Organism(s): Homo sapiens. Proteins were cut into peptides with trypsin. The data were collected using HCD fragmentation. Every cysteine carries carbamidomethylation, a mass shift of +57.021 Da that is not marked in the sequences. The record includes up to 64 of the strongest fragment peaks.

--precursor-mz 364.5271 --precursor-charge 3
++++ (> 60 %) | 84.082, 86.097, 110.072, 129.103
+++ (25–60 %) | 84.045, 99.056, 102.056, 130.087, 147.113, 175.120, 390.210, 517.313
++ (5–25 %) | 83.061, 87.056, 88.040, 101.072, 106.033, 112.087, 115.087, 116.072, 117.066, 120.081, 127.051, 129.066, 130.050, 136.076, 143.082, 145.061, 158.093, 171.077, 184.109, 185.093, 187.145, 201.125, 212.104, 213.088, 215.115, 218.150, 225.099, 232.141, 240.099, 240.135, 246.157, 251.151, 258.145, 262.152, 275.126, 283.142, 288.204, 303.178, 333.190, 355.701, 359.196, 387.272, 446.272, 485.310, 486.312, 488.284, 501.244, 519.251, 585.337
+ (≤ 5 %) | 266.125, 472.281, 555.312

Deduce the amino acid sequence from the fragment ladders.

Neutral precursor mass: 1090.559 Da, from m/z 364.5271 at charge 3+.

In the y series, reading runs from the C-terminus and begins at water plus a proton (19.018):
y1 175.120: +156.102 = R
y2 232.141: +57.021 = G
y3 303.178: +71.037 = A
y4 390.210: +87.032 = S
y5 519.251: +129.041 = E
Going from the last y ion to the whole peptide (MH+): 572.32 = residues not identified by this step

b series read N-terminus first; origin at a proton (1.007):
b2 258.145: +257.138 = a mass that would fit E + K, or R + T
b3 359.196: +101.051 = T
b4 472.281: +113.085 = L/I

Given the precursor mass, the b ion at 472.281 and the y ion at 519.251 break bonds that are 101.04 apart: T

Result: [gap 257.138]TLTESAGR, incomplete where a mass is shown. I and L are not distinguished.

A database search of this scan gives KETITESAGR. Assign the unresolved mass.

257.138 = KE (calculated 257.138)
The whole peptide comes to 1090.562 Da, against 1090.559 measured.

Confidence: 99%
Annotated peaks:
84.082,Imm-K-NH3
86.097,Imm-L/I
84.045,Imm-E-H2O
175.120,y1
390.210,y4
102.056,Imm-E
258.145,b2
158.093,y1-NH3
232.141,y2
303.178,y3
519.251,y5
112.087,Imm-R-NH3
501.244,y5-H2O
359.196,b3
240.135,b2-H2O
215.115,y2-NH3
472.281,b4
555.312,b5-H2O